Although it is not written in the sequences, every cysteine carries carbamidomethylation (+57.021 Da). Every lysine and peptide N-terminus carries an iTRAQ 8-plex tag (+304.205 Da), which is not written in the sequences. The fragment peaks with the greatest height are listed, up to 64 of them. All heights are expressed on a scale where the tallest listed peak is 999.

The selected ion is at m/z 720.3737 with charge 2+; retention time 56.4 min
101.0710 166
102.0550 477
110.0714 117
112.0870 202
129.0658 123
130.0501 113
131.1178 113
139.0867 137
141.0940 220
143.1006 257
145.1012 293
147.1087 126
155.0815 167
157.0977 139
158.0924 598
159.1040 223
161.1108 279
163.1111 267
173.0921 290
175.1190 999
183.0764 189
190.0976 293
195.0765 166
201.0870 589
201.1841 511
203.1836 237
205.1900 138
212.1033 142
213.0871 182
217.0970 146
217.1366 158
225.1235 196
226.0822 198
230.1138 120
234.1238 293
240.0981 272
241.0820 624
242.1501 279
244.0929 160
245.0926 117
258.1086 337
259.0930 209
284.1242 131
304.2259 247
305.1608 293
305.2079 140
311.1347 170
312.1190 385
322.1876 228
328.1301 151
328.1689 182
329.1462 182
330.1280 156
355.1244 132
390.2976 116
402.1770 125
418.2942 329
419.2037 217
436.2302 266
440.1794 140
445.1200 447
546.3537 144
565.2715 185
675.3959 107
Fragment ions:
175.1190  y1
322.1876  y2
436.2302  y3
565.2715  y4
418.2942  b1
546.3537  b2
675.3959  b3
158.0924  y1-NH3
305.1608  y2-NH3
419.2037  y3-NH3
390.2976  a1
311.1347  internal QEA-H2O
312.1190  internal EAE-H2O
329.1462  internal QEA
330.1280  internal EAE
101.0710  Imm-Q
102.0550  Imm-E
112.0870  Imm-R-NH3
305.2079  tag ion
What it could be: {"IQEAEENFR": 0.99}
Chemical formula: C55[13C]7H98N17[15N]O21
Theoretical neutral mass: 1438.7359 Da
Error: -2.1 ppm
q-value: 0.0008
Measured neutral mass: 1438.733 Da
Residues whose order the peaks leave open: A4-E5

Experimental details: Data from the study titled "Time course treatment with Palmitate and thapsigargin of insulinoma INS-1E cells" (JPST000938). Derived from Rattus rattus. Experimental condition: material: INS-1E insulinoma cells; strain: INS-1E. Protease for the digest: trypsin. These are HCD spectra acquired on LTQ Orbitrap Velos.